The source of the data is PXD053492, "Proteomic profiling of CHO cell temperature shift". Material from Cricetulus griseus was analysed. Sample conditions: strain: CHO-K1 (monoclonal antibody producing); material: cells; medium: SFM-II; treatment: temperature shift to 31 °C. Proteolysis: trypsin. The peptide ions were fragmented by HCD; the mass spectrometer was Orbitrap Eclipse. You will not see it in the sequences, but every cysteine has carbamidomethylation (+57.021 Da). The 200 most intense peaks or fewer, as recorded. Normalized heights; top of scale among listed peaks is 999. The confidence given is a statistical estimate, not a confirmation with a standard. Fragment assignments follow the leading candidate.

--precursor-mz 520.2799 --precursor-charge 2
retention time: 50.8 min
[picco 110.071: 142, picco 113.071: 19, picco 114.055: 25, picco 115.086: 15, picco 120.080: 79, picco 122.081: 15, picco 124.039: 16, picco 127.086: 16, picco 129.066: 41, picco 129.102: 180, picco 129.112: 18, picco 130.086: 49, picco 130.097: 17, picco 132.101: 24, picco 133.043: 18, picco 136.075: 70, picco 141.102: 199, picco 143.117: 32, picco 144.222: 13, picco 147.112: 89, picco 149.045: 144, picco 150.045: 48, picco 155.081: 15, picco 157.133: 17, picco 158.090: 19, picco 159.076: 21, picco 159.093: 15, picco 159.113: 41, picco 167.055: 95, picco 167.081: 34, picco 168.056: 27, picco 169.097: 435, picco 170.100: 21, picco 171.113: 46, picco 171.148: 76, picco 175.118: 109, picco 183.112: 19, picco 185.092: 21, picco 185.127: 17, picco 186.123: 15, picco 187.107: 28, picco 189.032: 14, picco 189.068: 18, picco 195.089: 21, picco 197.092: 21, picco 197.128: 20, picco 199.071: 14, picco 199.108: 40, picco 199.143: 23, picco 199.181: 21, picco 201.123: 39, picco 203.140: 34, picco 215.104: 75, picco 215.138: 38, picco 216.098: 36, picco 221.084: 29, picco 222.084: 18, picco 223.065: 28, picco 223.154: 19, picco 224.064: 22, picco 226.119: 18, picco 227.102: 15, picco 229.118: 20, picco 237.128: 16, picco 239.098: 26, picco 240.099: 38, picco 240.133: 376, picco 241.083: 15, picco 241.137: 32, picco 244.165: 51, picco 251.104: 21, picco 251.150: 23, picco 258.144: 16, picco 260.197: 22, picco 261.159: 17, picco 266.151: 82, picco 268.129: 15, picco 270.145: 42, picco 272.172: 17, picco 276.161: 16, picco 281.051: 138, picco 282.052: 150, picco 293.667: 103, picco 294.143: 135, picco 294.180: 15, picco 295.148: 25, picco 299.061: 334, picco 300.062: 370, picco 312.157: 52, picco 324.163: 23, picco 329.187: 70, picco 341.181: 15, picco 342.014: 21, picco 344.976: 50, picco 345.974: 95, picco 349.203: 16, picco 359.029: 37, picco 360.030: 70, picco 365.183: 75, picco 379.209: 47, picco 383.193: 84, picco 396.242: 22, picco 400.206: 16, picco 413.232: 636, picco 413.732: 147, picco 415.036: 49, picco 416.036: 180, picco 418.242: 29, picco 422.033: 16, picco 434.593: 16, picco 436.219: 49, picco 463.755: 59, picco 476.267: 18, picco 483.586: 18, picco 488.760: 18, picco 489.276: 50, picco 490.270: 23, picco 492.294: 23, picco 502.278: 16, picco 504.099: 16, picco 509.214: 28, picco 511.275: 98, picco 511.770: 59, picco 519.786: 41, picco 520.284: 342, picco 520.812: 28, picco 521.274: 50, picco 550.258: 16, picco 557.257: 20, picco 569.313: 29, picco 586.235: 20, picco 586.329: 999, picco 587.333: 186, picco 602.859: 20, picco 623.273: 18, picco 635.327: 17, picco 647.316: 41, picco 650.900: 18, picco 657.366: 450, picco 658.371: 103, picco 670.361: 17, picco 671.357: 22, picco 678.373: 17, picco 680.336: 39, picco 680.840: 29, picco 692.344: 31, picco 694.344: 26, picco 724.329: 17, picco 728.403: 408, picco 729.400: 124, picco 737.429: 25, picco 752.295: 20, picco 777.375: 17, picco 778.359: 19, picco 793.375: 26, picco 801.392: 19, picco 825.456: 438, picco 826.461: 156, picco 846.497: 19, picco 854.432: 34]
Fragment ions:
m/z 114.055: b_1
m/z 129.112: imm. R
m/z 141.102: internal-PA-CO
m/z 158.090: y_1-NH3
m/z 159.076: internal-AS
m/z 169.097: internal-PA
m/z 170.100: internal-PA 13C
m/z 171.113: internal-TP-CO
m/z 175.118: y_1
m/z 187.107: a_2
m/z 197.092: b_2-H2O
m/z 199.108: internal-TP
m/z 215.104: b_2
m/z 216.098: internal-ASG
m/z 240.133: internal-PAA
m/z 241.137: internal-PAA 13C
m/z 270.145: internal-TPA
m/z 293.667: y_6^2
m/z 294.143: b_3-H2O
m/z 295.148: b_3-H2O 13C
m/z 312.157: b_3
m/z 329.187: y_7^2
m/z 341.181: internal-TPAA
m/z 365.183: b_4-H2O
m/z 383.193: b_4
m/z 413.232: y_9^2
m/z 413.732: y_9^2 13C
m/z 418.242: y_4
m/z 436.219: b_5-H2O
m/z 463.755: y_10^2
m/z 489.276: y_5
m/z 511.275: precursor-H2O^2
m/z 511.770: precursor-NH3^2
m/z 586.329: y_6
m/z 587.333: y_6 13C
m/z 657.366: y_7
m/z 658.371: y_7 13C
m/z 728.403: y_8
m/z 729.400: y_8 13C
m/z 825.456: y_9
m/z 826.461: y_9 13C
Top candidate: (+42.01)-ATPAAPASGVR, very high
Molecular formula: C44H74N14O15 | Error: -0.5 ppm | Share of listed intensity explained: 55% | Backbone bonds with an ion: 8 of 10 | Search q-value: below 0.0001 | Order taken from the database: S8-V10